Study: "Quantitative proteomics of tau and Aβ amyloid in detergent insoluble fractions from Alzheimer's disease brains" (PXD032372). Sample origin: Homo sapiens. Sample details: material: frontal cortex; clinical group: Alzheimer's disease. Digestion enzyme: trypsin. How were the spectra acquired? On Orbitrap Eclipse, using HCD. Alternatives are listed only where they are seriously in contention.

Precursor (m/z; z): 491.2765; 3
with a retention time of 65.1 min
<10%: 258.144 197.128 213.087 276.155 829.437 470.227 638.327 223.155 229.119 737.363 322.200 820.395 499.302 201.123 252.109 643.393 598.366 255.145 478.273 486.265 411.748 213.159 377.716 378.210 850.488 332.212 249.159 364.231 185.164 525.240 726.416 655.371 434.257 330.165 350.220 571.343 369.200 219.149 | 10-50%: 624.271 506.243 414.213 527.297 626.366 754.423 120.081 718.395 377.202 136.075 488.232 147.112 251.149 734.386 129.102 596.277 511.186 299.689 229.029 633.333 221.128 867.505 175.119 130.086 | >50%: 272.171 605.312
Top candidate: YIHLVQIVETEK (99%)
Modified residues: none
Elemental formula: C68H110N16O20
Calculated monoisotopic mass: 1470.8082 Da
Matched intensity: 56%
Bonds covered: 9 of 11
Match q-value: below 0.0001
Species: Homo sapiens
Measured neutral mass: 1470.808 Da
Peak annotations:
- y_5, 605.31
- y_4, 506.24
- b_3, 414.21
- b_4, 527.30
- b_5, 626.37
- b_6, 754.42
- y_6, 718.40
- y_3, 377.20
- immonium Y, 136.08
- y_4-H2O, 488.23
- y_1, 147.11
- int. IH, 251.15
- y_1-H2O, 129.10
- b_7, 867.51
- y_1-NH3, 130.09
- y_2-H2O, 258.14
- y_2, 276.16
- int. IH-CO, 223.16
- int. VE, 229.12
- a_4, 499.30
- int. VE-CO, 201.12
- a_5, 598.37
- b_4-H2O^2, 255.15
- int. HLVQ, 478.27
- int. LV, 213.16
- b_6^2, 377.72
- b_7-NH3, 850.49
- a_2, 249.16
- int. IHL, 364.23
- int. LV-CO, 185.16
- b_7^2, 434.26
- int. VET, 330.17
- int. HLV, 350.22
- b_6-NH3^2, 369.20
Further peaks fit a co-eluting peptide: HNSDGIITFVDPR (3+, m/z 490.92): y_1 175.12, b_2 252.11, y_2 272.17, y_4 486.27, b_5 511.19, b_6 624.27, y_5 633.33